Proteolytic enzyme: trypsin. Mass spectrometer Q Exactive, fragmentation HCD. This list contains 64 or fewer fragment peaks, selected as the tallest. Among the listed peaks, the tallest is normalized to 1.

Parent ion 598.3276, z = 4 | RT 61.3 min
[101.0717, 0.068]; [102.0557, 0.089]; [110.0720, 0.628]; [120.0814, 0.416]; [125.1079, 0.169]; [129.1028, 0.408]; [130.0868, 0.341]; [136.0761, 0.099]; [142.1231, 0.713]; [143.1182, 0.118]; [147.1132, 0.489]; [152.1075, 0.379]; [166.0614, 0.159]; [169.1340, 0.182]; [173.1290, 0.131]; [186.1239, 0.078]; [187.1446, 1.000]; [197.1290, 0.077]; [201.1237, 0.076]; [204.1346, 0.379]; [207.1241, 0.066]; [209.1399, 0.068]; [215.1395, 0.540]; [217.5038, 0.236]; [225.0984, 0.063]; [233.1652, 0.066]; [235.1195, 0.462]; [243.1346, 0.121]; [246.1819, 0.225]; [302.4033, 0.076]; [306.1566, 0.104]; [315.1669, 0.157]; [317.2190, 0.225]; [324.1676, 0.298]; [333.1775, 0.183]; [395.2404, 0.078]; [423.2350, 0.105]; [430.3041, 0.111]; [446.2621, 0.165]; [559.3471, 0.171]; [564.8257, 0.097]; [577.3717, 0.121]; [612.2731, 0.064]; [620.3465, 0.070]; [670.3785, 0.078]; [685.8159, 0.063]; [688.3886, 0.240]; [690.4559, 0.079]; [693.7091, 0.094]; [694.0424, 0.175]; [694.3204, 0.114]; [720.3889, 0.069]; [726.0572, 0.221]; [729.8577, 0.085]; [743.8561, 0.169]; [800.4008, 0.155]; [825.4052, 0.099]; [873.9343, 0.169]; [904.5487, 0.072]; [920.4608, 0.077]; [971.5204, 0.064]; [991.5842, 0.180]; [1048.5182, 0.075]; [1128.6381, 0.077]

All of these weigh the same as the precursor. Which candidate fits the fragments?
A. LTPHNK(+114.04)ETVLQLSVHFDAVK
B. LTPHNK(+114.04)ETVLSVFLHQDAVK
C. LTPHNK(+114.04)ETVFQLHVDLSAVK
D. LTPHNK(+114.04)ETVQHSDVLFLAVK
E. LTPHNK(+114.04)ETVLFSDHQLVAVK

LTPHNK(+114.04)ETVQHSDVLFLAVK, candidate D. Ion matches (b and y): 7 for A, 7 for B, 7 for C, 14 for D and 7 for E.

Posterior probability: 0.99
Explained peaks: 187.1446 [a2+]; 110.0720 [imm H]; 215.1395 [b2+]; 147.1132 [y1+]; 235.1195 [internal PH]; 120.0814 [imm F]; 129.1028 [y1-H2O+]; 130.0868 [y1-NH3+]; 246.1819 [y2+]; 317.2190 [y3+]; 726.0572 [y18+++]; 991.5842 [y9+]; 694.0424 [y17+++ M+1]; 173.1290 [internal TV-CO]; 577.3717 [y5+]; 430.3041 [y4+]; 564.8257 [y10++]; 693.7091 [y17+++]; 102.0557 [imm E]; 690.4559 [y6+]; 1128.6381 [y10+]; 197.1290 [b2-H2O+]; 201.1237 [internal TV]; 904.5487 [y8+]; 620.3465 [y11-NH3++]; 101.0717 [imm Q]; 207.1241 [internal PH-CO]; 971.5204 [y16++]; 225.0984 [internal HS]